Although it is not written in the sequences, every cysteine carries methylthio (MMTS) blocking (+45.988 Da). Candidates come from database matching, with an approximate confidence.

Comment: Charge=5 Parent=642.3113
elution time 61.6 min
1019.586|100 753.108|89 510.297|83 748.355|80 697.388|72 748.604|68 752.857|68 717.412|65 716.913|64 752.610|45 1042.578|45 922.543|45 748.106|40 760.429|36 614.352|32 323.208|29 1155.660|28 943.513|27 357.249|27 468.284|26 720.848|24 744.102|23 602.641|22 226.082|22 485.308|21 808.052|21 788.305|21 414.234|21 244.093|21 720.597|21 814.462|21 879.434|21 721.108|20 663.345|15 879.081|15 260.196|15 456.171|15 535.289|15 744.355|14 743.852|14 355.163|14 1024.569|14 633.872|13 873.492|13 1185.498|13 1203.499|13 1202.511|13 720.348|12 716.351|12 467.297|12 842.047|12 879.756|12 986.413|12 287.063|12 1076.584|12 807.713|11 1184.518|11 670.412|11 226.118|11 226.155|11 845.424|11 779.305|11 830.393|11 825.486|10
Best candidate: SLENETLNKEEDCHSPTSKPPKPDQPLK - 90%
PTMs: only the fixed ones
Elemental formula: C135H219N37O49S2
Explained intensity: 42%
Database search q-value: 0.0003
Protein match: Eukaryotic translation initiation factor 4B (EIF4B, P23588)
Residues: 445-472
Measured neutral mass: 3206.520 Da
Annotated peaks:
mz,ion
260.20,y2
323.21,internal KPP
357.25,y3
414.23,internal PTSK
467.30,y4-18
468.28,y4-17
485.31,y4
510.30,y9(2+)
535.29,internal PPKPD
602.64,y16(3+)
663.35,internal PPKPDQ
697.39,y6
716.91,y13(2+)
717.41,y13(2+)+i
760.43,y14(2+)
807.71,y21(3+)
808.05,y21(3+)+i
825.49,y7
845.42,y22(3+)
922.54,y8
1019.59,y9

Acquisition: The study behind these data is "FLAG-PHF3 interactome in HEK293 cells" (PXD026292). Sample source (organism): Homo sapiens. Conditions of this sample: strain: HEK293T; material: cells (anti-FLAG immunoprecipitate); treatment: empty vector control; time: 48 h after transfection; extract: glycine eluate, trypsin digest. Proteins were cut into peptides with trypsin. The mass spectrometer used was Q Exactive, with HCD as the fragmentation method.